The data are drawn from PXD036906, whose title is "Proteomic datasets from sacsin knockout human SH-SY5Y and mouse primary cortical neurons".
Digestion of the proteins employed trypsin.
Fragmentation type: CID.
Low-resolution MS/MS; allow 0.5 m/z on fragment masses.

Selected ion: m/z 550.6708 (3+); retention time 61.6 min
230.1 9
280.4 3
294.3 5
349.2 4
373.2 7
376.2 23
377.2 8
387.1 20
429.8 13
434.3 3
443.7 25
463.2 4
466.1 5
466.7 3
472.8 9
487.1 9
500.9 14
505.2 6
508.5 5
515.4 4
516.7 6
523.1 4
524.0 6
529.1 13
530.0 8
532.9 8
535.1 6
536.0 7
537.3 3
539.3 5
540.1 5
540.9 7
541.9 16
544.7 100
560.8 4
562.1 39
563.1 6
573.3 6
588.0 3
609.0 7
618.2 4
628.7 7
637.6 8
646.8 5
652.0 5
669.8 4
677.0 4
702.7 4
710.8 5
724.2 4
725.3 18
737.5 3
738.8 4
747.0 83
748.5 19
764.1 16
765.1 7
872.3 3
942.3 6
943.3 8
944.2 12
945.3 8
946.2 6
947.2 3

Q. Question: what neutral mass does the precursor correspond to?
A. Neutral mass = 3 × (m/z − 1.00728) = 1648.991 Da.

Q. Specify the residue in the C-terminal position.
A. Lysine, symbol K.

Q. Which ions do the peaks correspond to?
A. 376.2 [y_1+], 562.1 [y_2+], 764.1 [y_4+], 387.1 [b_2++], 443.7 [b_3++], 487.1 [b_4++], 637.6 [b_6++], 377.2 [y_1+ M+1], 563.1 [y_2+ M+1], 765.1 [y_4+ M+1]

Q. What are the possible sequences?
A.
  [TMT6plex]-K[TMT6plex]WISDWK[TMT6plex] (95%)

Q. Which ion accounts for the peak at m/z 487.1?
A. What appears at m/z 487.1 is b_4++, namely the first 4 residues (KWIS), charge 2+.